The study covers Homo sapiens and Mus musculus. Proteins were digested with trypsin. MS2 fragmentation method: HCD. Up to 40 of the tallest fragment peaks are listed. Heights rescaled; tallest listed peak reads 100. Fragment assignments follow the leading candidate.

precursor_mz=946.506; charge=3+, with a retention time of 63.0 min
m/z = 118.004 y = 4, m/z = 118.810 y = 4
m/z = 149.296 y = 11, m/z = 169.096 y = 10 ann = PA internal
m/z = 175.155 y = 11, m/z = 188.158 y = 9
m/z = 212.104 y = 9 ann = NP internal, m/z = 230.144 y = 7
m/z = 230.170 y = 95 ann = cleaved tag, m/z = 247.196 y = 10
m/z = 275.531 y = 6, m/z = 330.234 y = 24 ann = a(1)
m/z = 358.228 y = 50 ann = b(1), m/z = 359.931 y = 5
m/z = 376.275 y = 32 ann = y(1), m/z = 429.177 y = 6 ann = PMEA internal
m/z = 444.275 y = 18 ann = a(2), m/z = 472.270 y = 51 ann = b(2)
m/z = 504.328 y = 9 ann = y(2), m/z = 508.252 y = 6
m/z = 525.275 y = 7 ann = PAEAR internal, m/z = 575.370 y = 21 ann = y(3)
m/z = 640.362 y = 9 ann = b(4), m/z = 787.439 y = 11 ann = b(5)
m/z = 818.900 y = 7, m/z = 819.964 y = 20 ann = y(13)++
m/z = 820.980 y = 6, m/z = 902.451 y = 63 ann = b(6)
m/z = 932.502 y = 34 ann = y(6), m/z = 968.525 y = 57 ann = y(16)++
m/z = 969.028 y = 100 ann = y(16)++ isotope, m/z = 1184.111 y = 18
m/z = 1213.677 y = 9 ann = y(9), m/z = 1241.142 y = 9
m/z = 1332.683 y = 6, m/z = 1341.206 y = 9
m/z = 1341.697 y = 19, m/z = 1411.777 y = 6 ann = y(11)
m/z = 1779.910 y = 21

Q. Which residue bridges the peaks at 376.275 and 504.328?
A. Difference 128.053, in line with glutamine (Q) (residue mass 128.059).

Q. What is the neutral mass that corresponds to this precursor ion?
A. It comes to 2836.496 Da, via (m/z − 1.00728) × 3.

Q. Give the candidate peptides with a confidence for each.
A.
1. [+229.1629]-QNPAFDPAEARPTPALPMEAQK[+229.1629] | almost certain, 99%

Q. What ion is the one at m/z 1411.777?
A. You are looking at y(11) at m/z 1411.777, which corresponds to the last 11 residues (PTPALPMEAQK), charge 1+.